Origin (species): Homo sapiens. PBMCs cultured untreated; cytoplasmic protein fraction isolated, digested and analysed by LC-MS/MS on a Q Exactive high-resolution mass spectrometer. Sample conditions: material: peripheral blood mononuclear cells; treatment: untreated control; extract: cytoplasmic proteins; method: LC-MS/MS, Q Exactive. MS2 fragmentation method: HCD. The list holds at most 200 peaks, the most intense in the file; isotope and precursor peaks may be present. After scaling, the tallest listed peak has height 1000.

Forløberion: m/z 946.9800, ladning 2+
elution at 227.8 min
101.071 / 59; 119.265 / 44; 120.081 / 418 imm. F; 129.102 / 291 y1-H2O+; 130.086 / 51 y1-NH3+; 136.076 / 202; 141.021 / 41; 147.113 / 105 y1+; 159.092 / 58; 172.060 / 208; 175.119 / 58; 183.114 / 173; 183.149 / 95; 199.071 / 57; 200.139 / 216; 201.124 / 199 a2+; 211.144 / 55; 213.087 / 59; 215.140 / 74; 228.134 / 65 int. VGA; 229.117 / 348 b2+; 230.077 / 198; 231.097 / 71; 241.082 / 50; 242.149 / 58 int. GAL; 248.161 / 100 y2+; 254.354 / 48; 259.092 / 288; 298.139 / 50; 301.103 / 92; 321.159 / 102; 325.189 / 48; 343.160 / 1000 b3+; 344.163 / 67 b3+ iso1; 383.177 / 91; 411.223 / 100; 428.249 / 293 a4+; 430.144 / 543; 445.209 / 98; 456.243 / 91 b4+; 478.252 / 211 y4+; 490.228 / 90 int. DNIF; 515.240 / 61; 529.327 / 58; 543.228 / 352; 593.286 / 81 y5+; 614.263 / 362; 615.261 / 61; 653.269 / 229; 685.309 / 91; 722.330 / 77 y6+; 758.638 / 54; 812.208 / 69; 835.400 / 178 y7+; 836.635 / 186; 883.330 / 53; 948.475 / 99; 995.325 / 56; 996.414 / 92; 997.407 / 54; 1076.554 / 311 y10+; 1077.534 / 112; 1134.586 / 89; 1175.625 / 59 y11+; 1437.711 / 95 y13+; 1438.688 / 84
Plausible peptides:
  LDNIFDVGALLEDTETK - confident, 99%
PTMs: none
Formula: C83H133N19O31
Theoretical neutral mass: 1891.9415 Da
Share of listed intensity explained: 44%
Bond coverage: 11 of 16
Organism: Homo sapiens
Neutral mass: 1891.945 Da
Order taken from the database: L1-D2, F5-D6, G8-L10, T14-E15